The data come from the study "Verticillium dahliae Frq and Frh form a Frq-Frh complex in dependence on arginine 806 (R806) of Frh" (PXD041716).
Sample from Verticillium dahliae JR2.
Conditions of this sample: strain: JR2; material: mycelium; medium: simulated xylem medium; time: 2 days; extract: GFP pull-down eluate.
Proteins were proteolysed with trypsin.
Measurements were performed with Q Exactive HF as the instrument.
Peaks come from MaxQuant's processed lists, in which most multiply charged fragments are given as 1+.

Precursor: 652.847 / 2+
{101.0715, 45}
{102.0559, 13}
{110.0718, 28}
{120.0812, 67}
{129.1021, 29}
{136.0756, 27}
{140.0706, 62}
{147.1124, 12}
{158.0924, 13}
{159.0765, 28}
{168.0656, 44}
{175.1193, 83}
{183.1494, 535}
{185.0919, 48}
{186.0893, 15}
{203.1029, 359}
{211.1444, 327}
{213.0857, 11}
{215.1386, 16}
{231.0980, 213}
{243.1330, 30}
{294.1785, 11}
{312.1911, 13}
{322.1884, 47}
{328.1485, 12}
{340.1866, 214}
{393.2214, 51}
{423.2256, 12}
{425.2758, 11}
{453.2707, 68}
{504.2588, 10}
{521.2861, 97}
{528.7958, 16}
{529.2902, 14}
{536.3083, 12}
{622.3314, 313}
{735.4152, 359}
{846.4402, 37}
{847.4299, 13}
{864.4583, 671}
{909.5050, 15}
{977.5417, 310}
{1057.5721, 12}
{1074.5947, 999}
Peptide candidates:
* TEPLELTQAFR, 0.99
Modified residues: none
Molecular formula: C58H93N15O19
Theoretical neutral mass: 1303.6772 Da
From protein: NADH:ubiquinone oxidoreductase 30kDa subunit domain-containing protein (BJF96_g9443, A0A2J8D4S2)
Protein positions: 238-248
Neutral mass: 1303.679 Da
Annotation:
* 1074.5947 = y9
* 864.4583 = y7
* 183.1494 = int. PL-28
* 203.1029 = a2
* 735.4152 = y6
* 211.1444 = int. PL
* 622.3314 = y5
* 977.5417 = y8
* 340.1866 = int. EPL
* 231.0980 = b2
* 521.2861 = y4
* 175.1193 = y1
* 453.2707 = int. PLEL
* 120.0812 = imm. F
* 393.2214 = y3
* 322.1884 = y2
* 101.0715 = imm. Q
* 846.4402 = y7-18
* 243.1330 = int. LE
* 215.1386 = int. LT
* 528.7958 = y9-18^2
* 529.2902 = y9-17^2
* 102.0559 = imm. E
* 847.4299 = y7-17
* 158.0924 = y1-17
* 423.2256 = b4-18
* 1057.5721 = y9-17
* 328.1485 = b3
* 213.0857 = b2-18
* 504.2588 = y4-17